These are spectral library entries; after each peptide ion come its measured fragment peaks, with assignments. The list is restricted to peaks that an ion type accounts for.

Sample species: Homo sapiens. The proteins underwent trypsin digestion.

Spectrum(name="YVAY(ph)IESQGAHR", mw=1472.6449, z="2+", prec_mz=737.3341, mass_to_charge=[1473.651,1211.526,784.369,440.240,568.294,655.322,638.299,728.826,334.182,888.348,690.303,577.207,819.344,1016.415,1122.457,1091.445], int=[100,95,58,36,20,16,16,12,8,8,8,8,7,5,4,2], annotation=["precursor+","y10+","y7+","y4+","y5+","y6+","y6-NH3+","precursor-NH3++","b3+","b7-H2O+","b5+","b4+","b6+","b8-H2O+","y9-H2O+","b9+"])
Confidence: 99%